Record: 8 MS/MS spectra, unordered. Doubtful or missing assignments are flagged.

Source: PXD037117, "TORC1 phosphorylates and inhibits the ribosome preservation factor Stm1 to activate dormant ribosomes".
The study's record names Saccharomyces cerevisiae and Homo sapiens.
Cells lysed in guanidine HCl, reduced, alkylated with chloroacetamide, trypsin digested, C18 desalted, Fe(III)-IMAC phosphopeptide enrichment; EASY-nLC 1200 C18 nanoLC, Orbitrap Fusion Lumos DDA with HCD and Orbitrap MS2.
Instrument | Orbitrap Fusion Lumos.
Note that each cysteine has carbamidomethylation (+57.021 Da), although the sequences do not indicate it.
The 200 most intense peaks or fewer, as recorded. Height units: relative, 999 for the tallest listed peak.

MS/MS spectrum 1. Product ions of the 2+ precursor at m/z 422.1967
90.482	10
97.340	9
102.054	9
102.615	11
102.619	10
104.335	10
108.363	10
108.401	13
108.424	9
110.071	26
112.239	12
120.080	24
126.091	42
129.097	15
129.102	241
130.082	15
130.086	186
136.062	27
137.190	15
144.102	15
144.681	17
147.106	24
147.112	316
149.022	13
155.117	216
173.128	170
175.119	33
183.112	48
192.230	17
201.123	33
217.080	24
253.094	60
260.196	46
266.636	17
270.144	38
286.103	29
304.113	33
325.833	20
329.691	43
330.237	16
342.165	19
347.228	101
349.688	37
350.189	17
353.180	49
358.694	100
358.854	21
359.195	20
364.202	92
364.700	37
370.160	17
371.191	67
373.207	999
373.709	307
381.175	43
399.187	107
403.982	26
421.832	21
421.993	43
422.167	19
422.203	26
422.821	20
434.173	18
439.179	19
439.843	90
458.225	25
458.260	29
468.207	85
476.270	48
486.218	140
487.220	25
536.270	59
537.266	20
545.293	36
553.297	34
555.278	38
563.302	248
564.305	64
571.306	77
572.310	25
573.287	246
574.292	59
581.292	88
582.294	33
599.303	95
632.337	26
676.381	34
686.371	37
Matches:
- S(ph)LSESIK [firm]
Modified residues: phosphorylation on S1; Share of listed intensity explained: 60%
Interpreted peaks:
- y(1)+, 147.112
- y(2)+, 260.196
- y(3)+, 347.228
- y(4)+, 476.270
- y(5)+, 563.302
- y(6)+, 676.381
- y(1)-H2O+, 129.102
- y(1)-NH3+, 130.086
- y(4)-H2O+, 458.260
- y(5)-H2O+, 545.293
- y(6)-H2O++, 329.691
- b(2)-H3PO4+, 183.112
- b(3)-H3PO4+, 270.144
- b(4)-H3PO4+, 399.187
- b(5)-H3PO4+, 486.218
- b(6)-H3PO4+, 599.303
- a(2)+, 253.094
- precursor-H3PO4++, 373.207
- int(LS-CO), 173.128
- int(LS), 201.123
- int(SE), 217.080
- int(SES-H2O), 286.103
- int(SES), 304.113
- imm E, 102.054
- precursor-H3PO4++ 13C, 373.709
- b(5)-H3PO4+ 13C, 487.220
- y(5)+ 13C, 564.305

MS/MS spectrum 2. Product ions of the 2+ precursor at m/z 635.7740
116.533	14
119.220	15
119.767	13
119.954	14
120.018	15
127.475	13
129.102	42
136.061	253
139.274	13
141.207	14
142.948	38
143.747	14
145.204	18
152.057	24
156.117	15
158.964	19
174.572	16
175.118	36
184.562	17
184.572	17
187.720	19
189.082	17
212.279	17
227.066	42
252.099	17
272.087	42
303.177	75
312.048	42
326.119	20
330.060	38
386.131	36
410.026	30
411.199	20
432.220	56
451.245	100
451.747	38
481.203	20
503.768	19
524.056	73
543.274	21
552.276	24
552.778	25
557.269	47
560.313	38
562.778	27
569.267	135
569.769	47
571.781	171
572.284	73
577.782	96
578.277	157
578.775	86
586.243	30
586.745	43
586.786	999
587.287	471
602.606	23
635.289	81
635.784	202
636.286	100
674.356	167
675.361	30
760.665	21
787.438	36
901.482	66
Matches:
- S(ph)SDNINKEGAR [good]
- SS(ph)DNINKEGAR [speculative]
Modified residues: phosphorylation on S1; Share of listed intensity explained: 49%
Interpreted peaks (top candidate):
- y(1)+, 175.118
- y(3)+, 303.177
- y(4)+, 432.220
- y(5)+, 560.313
- y(6)+, 674.356
- y(7)+, 787.438
- y(8)+, 901.482
- y(8)++, 451.245
- y(10)++, 552.276
- b(3)-H3PO4+, 272.087
- b(4)-H3PO4+, 386.131
- precursor-H3PO4++, 586.786
- y(8)++ 13C, 451.747
- y(10)++ 13C, 552.778
- precursor-H3PO4++ 13C, 587.287
- y(6)+ 13C, 675.361

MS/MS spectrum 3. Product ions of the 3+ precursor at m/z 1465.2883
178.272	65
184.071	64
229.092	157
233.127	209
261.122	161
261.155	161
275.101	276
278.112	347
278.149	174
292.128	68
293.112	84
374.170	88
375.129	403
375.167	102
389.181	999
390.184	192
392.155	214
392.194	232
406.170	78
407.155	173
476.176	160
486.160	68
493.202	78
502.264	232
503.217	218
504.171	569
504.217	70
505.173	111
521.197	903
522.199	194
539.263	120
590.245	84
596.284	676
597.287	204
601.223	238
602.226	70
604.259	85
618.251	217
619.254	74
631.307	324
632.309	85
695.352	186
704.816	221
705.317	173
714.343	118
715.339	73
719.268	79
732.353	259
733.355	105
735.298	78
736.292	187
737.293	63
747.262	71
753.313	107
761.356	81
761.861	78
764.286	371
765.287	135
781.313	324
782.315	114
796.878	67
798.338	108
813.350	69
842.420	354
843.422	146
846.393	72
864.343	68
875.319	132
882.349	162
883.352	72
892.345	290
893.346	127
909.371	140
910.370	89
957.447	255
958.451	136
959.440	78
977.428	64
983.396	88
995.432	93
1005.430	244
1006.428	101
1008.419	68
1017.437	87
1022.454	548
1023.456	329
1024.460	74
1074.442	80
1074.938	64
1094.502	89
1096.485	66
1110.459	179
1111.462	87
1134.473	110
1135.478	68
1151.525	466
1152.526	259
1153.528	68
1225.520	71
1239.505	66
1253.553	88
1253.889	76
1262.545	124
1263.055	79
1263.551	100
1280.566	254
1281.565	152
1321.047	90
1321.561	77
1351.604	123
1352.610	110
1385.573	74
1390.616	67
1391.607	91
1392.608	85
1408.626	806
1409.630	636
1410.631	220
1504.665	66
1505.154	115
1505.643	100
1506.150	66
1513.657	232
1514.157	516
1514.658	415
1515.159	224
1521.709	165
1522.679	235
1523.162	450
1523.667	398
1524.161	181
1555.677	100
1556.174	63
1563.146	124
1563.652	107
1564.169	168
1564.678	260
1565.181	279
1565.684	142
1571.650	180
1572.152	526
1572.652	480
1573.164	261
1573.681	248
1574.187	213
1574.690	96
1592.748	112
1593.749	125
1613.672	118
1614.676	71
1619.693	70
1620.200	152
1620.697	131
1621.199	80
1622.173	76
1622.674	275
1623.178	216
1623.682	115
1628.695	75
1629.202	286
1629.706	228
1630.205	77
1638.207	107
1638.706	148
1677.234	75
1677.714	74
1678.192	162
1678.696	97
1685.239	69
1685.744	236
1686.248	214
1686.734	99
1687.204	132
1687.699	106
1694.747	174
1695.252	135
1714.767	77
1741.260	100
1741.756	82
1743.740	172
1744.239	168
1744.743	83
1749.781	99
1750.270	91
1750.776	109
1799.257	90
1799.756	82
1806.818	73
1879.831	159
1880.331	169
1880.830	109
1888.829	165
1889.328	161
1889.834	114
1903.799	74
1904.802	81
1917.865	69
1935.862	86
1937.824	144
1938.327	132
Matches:
- (ac)-SYNNPYQLETPFEESYELDEGS(ph)SAIGAEGHDFVGFMNK [tentative]
- (ac)-SYNNPYQLETPFEESYELDEGSS(ph)AIGAEGHDFVGFMNK [tentative]
- (ac)-SYNNPYQLETPFEES(ph)YELDEGSSAIGAEGHDFVGFMNK [speculative]
Interpreted peaks (top candidate):
- y(2)+, 261.155
- y(3)+, 392.194
- y(4)+, 539.263
- y(5)+, 596.284
- y(6)+, 695.352
- y(7)+, 842.420
- y(8)+, 957.447
- y(9)+, 1094.502
- y(11)+, 1280.566
- y(12)+, 1351.604
- y(13)+, 1408.626
- y(13)++, 704.816
- y(14)+, 1521.709
- y(14)++, 761.356
- y(15)+, 1592.748
- y(15)++, 796.878
- y(18)+, 1903.799
- y(20)++, 1074.442
- y(28)++, 1571.650
- y(29)++, 1622.173
- b(2)+, 293.112
- b(3)+, 407.155
- b(4)+, 521.197
- b(5)+, 618.251
- b(6)+, 781.313
- b(7)+, 909.371
- b(8)+, 1022.454
- y(3)-NH3+, 375.167
- y(13)-H2O+, 1390.616
- y(13)-NH3+, 1391.607
- y(19)-NH3++, 1008.419
- y(28)-NH3++, 1563.146
- y(29)-NH3++, 1613.672
- y(30)-NH3++, 1678.192
- b(2)-H2O+, 275.101
- b(4)-NH3+, 504.171
- b(5)-NH3+, 601.223
- b(6)-NH3+, 764.286
- b(7)-NH3+, 892.345
- b(8)-NH3+, 1005.430
- b(9)-NH3+, 1134.473
- a(4)+, 493.202
- a(6)+, 753.313
- int(NN), 229.092
- int(PY-CO), 233.127
- int(PY), 261.122
- int(YN), 278.112
- int(YQ), 292.128
- int(PFE), 374.170
- int(PYQ), 389.181
- int(YNN), 392.155
- int(PYQL), 502.264
- int(NPYQ), 503.217
- int(PFEES), 590.245
- int(PYQLE), 631.307
- int(PYQLET), 732.353
- int(PYQ) 13C, 390.184
- int(NPYQ) 13C, 504.217
- b(4)-NH3+ 13C, 505.173
- b(4)+ 13C, 522.199
- y(5)+ 13C, 597.287
- b(5)-NH3+ 13C, 602.226
- b(5)+ 13C, 619.254
- int(PYQLE) 13C, 632.309
- y(13)++ 13C, 705.317
- int(PYQLET) 13C, 733.355
- y(14)++ 13C, 761.861
- b(6)-NH3+ 13C, 765.287
- b(6)+ 13C, 782.315
- y(7)+ 13C, 843.422
- b(7)-NH3+ 13C, 893.346
- b(7)+ 13C, 910.370
- y(8)+ 13C, 958.451
- y(8)+ 13C2, 959.440
- b(8)-NH3+ 13C, 1006.428
- b(8)+ 13C, 1023.456
- b(8)+ 13C2, 1024.460
- y(20)++ 13C, 1074.938
- b(9)-NH3+ 13C, 1135.478
- y(11)+ 13C, 1281.565
- y(12)+ 13C, 1352.610
- y(13)-NH3+ 13C, 1392.608
- y(13)+ 13C, 1409.630
- y(13)+ 13C2, 1410.631
- y(28)-NH3++ 13C, 1563.652
- y(28)-NH3++ 13C2, 1564.169
- y(28)-NH3++ 13C3, 1564.678
- y(28)++ 13C, 1572.152
- y(28)++ 13C2, 1572.652
- y(28)++ 13C3, 1573.164
- y(15)+ 13C, 1593.749
- y(29)++ 13C, 1622.674
- y(29)++ 13C2, 1623.178
- y(29)++ 13C3, 1623.682
- y(30)-NH3++ 13C, 1678.696
- y(18)+ 13C, 1904.802

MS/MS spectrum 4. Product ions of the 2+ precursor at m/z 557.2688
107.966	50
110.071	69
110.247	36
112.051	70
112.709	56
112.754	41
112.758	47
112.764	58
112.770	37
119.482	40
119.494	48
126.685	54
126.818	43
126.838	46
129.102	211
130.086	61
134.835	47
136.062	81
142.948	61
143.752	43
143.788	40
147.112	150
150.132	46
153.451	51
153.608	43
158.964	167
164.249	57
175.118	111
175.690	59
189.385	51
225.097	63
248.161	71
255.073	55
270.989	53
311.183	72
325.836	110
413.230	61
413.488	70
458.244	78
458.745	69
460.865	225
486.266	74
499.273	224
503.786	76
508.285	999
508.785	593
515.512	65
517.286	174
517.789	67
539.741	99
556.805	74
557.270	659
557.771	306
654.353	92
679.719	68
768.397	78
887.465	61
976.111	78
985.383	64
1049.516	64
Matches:
- RAT(ph)TIENTK [fair]
- RATT(ph)IENTK [speculative]
Interpreted peaks (top candidate):
- y(1)+, 147.112
- y(2)+, 248.161
- y(1)-H2O+, 129.102
- y(1)-NH3+, 130.086
- b(3)-H3PO4+, 311.183
- b(6)-H3PO4+, 654.353
- b(7)-H3PO4+, 768.397
- precursor-H3PO4++, 508.285
- precursor++, 557.270
- precursor-H3PO4++ 13C, 508.785
- precursor++ 13C, 557.771

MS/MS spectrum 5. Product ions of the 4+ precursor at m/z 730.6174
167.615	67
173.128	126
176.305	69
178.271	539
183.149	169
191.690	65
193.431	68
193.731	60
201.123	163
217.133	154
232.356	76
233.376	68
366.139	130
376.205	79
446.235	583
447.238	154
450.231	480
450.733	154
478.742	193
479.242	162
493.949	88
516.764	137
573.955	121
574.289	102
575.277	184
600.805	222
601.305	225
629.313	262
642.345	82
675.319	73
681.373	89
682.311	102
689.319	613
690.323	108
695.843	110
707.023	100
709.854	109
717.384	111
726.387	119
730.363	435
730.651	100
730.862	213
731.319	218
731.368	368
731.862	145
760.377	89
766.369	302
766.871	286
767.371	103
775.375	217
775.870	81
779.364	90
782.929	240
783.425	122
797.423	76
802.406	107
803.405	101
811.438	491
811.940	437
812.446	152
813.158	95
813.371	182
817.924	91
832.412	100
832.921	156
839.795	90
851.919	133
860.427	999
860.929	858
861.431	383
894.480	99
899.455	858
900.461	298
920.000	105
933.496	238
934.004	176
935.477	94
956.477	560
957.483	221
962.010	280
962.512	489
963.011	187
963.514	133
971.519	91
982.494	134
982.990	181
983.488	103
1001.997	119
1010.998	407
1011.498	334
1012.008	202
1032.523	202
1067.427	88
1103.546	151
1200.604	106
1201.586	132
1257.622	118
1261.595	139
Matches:
- RKS(ph)SINERPSNLSLGPFGPINEPSSR [tentative]
- RKSS(ph)INERPSNLSLGPFGPINEPSSR [tentative]
- RKSSINERPS(ph)NLSLGPFGPINEPSSR [speculative]
Interpreted peaks (top candidate):
- y(4)+, 446.235
- y(5)+, 575.277
- y(6)+, 689.319
- y(7)+, 802.406
- y(8)+, 899.455
- y(8)++, 450.231
- y(9)+, 956.477
- y(9)++, 478.742
- y(10)+, 1103.546
- y(11)+, 1200.604
- y(11)++, 600.805
- y(12)+, 1257.622
- y(12)++, 629.313
- b(11)++, 675.319
- b(13)++, 775.375
- b(15)++, 860.427
- b(15)+++, 573.955
- b(17)++, 982.494
- b(18)++, 1010.998
- b(7)-H3PO4+, 797.423
- b(14)-H3PO4++, 782.929
- b(15)-H3PO4++, 811.438
- b(15)-NH3++, 851.919
- b(17)-H3PO4++, 933.496
- b(18)-H3PO4++, 962.010
- b(18)-H2O++, 1001.997
- int(SI-CO), 173.128
- int(SI), 201.123
- y(4)+ 13C, 447.238
- y(8)++ 13C, 450.733
- y(9)++ 13C, 479.242
- b(15)+++ 13C, 574.289
- y(11)++ 13C, 601.305
- y(6)+ 13C, 690.323
- b(13)++ 13C, 775.870
- b(14)-H3PO4++ 13C, 783.425
- y(7)+ 13C, 803.405
- b(15)-H3PO4++ 13C, 811.940
- b(15)-H3PO4++ 13C2, 812.446
- b(15)++ 13C, 860.929
- b(15)++ 13C2, 861.431
- y(8)+ 13C, 900.461
- b(17)-H3PO4++ 13C, 934.004
- y(9)+ 13C, 957.483
- b(18)-H3PO4++ 13C, 962.512
- b(18)-H3PO4++ 13C2, 963.011
- b(18)-H3PO4++ 13C3, 963.514
- b(17)++ 13C, 982.990
- b(17)++ 13C2, 983.488
- b(18)++ 13C, 1011.498
- b(18)++ 13C2, 1012.008

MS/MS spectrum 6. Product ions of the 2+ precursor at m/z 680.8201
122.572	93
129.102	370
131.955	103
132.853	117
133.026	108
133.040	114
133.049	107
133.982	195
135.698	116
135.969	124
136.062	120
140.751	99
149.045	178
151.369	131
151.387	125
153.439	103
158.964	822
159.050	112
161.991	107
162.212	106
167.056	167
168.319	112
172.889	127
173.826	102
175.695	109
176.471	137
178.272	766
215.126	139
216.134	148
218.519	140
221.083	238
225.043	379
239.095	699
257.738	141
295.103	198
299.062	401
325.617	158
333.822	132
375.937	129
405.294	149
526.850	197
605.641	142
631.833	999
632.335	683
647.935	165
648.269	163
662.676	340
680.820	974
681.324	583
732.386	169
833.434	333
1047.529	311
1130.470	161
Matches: no peptide assigned

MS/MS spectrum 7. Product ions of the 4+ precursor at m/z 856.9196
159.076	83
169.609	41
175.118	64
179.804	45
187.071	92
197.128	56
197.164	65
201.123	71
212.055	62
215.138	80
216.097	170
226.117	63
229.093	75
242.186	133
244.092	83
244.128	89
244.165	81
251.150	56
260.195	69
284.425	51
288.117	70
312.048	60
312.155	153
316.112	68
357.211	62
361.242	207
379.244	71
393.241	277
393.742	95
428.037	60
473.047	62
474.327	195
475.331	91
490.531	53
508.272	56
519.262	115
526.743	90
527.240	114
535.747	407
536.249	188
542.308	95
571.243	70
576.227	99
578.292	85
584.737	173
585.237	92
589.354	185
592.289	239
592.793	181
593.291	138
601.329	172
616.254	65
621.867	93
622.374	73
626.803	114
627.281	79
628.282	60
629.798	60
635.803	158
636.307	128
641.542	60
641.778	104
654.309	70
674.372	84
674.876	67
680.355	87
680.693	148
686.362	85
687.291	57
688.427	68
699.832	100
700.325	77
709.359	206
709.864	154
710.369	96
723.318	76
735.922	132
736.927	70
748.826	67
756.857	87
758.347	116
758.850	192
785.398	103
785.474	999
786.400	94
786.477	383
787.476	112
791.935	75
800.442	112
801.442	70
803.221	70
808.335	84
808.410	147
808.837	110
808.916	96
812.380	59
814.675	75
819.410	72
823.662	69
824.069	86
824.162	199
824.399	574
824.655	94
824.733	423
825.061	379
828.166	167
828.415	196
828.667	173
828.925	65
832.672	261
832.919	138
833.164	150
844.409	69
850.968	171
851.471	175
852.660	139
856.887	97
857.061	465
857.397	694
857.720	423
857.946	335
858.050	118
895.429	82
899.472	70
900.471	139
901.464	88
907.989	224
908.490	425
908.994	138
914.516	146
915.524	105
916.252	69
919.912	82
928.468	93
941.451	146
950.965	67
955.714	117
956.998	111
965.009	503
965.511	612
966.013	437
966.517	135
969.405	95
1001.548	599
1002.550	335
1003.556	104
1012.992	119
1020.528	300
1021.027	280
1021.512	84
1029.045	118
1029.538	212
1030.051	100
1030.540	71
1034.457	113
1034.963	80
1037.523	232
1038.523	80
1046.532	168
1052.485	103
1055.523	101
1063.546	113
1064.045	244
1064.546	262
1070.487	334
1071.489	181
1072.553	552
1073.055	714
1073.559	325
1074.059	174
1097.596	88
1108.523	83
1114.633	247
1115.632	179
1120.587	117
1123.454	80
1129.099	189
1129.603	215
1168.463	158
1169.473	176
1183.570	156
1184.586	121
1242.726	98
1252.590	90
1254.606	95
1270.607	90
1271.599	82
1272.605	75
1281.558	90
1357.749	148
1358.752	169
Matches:
- IKHYNES(ph)SELSQNNTEIDKLSEPVDITIK [fair]
- IKHYNESS(ph)ELSQNNTEIDKLSEPVDITIK [speculative]
Interpreted peaks (top candidate):
- y(2)+, 260.195
- y(3)+, 361.242
- y(4)+, 474.327
- y(5)+, 589.354
- y(6)+, 688.427
- y(7)+, 785.474
- y(7)++, 393.241
- y(8)+, 914.516
- y(9)+, 1001.548
- y(10)+, 1114.633
- y(11)+, 1242.726
- y(11)++, 621.867
- y(12)+, 1357.749
- y(13)++, 735.922
- y(14)++, 800.442
- y(15)++, 850.968
- y(16)++, 907.989
- y(17)++, 965.009
- y(18)++, 1029.045
- y(18)+++, 686.362
- y(19)++, 1072.553
- y(20)++, 1129.099
- b(2)+, 242.186
- b(3)+, 379.244
- b(4)+, 542.308
- b(6)+, 785.398
- b(9)+, 1168.463
- b(9)++, 584.737
- b(10)+, 1281.558
- b(12)++, 748.826
- b(17)++, 1034.457
- y(10)-NH3+, 1097.596
- y(14)-NH3++, 791.935
- y(16)-NH3++, 899.472
- y(18)-NH3++, 1020.528
- y(19)-H2O++, 1063.546
- y(19)-NH3++, 1064.045
- y(20)-NH3++, 1120.587
- b(8)-H3PO4+, 941.451
- b(9)-H3PO4+, 1070.487
- b(9)-H3PO4++, 535.747
- b(9)-NH3++, 576.227
- b(10)-H3PO4+, 1183.570
- b(10)-H3PO4++, 592.289
- b(11)-H3PO4+, 1270.607
- b(11)-H3PO4++, 635.803
- b(12)-H3PO4++, 699.832
- b(13)-H3PO4++, 756.857
- b(16)-NH3++, 969.405
- precursor-NH3++++, 852.660
- int(PV), 197.128
- int(LS), 201.123
- int(IT), 215.138
- int(SQ), 216.097
- int(NN), 229.093
- int(NE), 244.092
- int(DK), 244.128
- int(PVD), 312.155
- int(IDK), 357.211
- y(7)++ 13C, 393.742
- y(4)+ 13C, 475.331
- b(9)-H3PO4++ 13C, 536.249
- b(9)++ 13C, 585.237
- b(10)-H3PO4++ 13C, 592.793
- b(10)-H3PO4++ 13C2, 593.291
- y(11)++ 13C, 622.374
- b(11)-H3PO4++ 13C, 636.307
- b(12)-H3PO4++ 13C, 700.325
- b(6)+ 13C, 786.400
- y(7)+ 13C, 786.477
- y(7)+ 13C2, 787.476
- y(15)++ 13C, 851.471
- y(16)++ 13C, 908.490
- y(16)++ 13C2, 908.994
- y(8)+ 13C, 915.524
- y(17)++ 13C, 965.511
- y(17)++ 13C2, 966.013
- y(17)++ 13C3, 966.517
- y(9)+ 13C, 1002.550
- y(9)+ 13C2, 1003.556
- y(18)-NH3++ 13C, 1021.027
- y(18)-NH3++ 13C2, 1021.512
- y(18)++ 13C, 1029.538
- y(18)++ 13C2, 1030.051
- y(18)++ 13C3, 1030.540
- b(17)++ 13C, 1034.963
- y(19)-NH3++ 13C, 1064.546
- b(9)-H3PO4+ 13C, 1071.489
- y(19)++ 13C, 1073.055
- y(19)++ 13C2, 1073.559
- y(19)++ 13C3, 1074.059
- y(10)+ 13C, 1115.632
- y(20)++ 13C, 1129.603
- b(9)+ 13C, 1169.473
- b(10)-H3PO4+ 13C, 1184.586
- b(11)-H3PO4+ 13C, 1271.599
- b(11)-H3PO4+ 13C2, 1272.605
- y(12)+ 13C, 1358.752

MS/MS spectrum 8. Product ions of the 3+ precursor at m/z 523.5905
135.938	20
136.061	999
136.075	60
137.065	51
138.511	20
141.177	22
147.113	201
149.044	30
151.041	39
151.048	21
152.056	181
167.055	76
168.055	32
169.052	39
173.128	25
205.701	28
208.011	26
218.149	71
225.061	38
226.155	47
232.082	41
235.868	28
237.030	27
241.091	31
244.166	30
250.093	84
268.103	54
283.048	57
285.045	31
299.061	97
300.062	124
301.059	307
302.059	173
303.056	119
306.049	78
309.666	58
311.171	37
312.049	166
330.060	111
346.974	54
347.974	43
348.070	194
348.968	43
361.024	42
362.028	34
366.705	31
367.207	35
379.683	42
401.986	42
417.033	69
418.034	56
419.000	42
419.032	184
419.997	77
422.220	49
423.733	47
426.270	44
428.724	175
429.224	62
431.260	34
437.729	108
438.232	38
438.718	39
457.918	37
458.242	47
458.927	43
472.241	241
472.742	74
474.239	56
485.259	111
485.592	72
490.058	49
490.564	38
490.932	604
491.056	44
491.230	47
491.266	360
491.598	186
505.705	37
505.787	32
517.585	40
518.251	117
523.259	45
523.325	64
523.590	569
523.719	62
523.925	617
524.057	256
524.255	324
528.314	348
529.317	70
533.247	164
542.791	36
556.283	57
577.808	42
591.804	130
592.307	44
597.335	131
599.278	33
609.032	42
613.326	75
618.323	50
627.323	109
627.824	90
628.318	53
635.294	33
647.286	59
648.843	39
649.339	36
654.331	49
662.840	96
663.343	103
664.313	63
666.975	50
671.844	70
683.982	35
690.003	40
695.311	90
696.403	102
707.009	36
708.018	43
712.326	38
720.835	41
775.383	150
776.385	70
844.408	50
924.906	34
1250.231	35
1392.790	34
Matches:
- FNRDNKVS(ph)PAAAAK [firm]
Modified residues: phosphorylation on S8; Share of listed intensity explained: 46%
Interpreted peaks:
- y(1)+, 147.113
- y(2)+, 218.149
- y(5)+, 431.260
- y(6)+, 528.314
- y(7)+, 695.311
- y(12)++, 654.331
- b(4)+, 533.247
- b(5)+, 647.286
- b(6)+, 775.383
- b(7)++, 437.729
- y(7)-H3PO4+, 597.335
- y(8)-H3PO4+, 696.403
- b(6)-NH3++, 379.683
- b(7)-H2O++, 428.724
- b(8)-H3PO4++, 472.241
- b(10)-H3PO4++, 556.283
- b(11)-H3PO4++, 591.804
- b(12)-H3PO4++, 627.323
- b(13)-H3PO4++, 662.840
- precursor-H3PO4+++, 490.932
- precursor-H2O+++, 517.585
- precursor+++, 523.590
- int(PAAA), 311.171
- b(7)-H2O++ 13C, 429.224
- b(7)++ 13C, 438.232
- b(8)-H3PO4++ 13C, 472.742
- precursor-H3PO4+++ 13C, 491.266
- precursor-H3PO4+++ 13C2, 491.598
- precursor+++ 13C, 523.925
- precursor+++ 13C2, 524.255
- y(6)+ 13C, 529.317
- b(11)-H3PO4++ 13C, 592.307
- b(12)-H3PO4++ 13C, 627.824
- b(12)-H3PO4++ 13C2, 628.318
- b(13)-H3PO4++ 13C, 663.343
- b(6)+ 13C, 776.385